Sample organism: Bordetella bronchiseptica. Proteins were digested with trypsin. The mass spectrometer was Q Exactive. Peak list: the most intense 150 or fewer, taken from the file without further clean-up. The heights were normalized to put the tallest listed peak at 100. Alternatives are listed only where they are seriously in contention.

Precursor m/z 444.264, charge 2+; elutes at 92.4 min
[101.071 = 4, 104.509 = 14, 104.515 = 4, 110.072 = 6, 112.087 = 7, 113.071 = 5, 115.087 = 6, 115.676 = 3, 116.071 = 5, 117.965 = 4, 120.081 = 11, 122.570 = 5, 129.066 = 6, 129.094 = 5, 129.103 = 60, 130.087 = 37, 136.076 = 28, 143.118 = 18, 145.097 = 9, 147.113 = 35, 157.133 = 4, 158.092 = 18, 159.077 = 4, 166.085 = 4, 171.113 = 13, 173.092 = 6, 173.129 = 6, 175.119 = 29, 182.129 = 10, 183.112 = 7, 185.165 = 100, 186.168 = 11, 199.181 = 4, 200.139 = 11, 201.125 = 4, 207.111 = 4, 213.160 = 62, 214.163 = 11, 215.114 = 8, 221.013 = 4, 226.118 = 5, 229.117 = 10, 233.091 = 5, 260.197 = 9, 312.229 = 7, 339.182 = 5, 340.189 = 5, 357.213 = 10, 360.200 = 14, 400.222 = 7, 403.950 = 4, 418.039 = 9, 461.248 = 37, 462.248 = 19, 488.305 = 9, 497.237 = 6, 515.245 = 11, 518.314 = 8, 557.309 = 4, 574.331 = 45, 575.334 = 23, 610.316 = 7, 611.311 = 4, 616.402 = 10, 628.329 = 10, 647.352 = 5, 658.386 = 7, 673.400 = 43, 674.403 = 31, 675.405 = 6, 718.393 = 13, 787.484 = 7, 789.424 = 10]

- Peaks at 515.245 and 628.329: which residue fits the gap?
  The step is 113.084; leucine or isoleucine (L/I) has residue mass 113.084 and matches it.

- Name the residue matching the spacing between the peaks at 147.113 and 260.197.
  Gap of 113.084 observed, consistent with residue mass 113.084 for leucine or isoleucine (L/I).

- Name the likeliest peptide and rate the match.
  1) DGVKDLLK (confidence 98%)

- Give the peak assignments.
  129.103 y1-H2O, 130.087 y1-NH3, 147.113 y1, 260.197 y2, 400.222 b4, 488.305 y4, 497.237 b5-H2O, 515.245 b5, 610.316 b6-H2O, 616.402 y5, 628.329 b6
Likely interfering peptide: VLVLTGAGR, 2+, precursor 443.28. Ions: 175.119 y1, 213.160 b2, 312.229 b3, 360.200 y4, 461.248 y5, 574.331 y6, 673.400 y7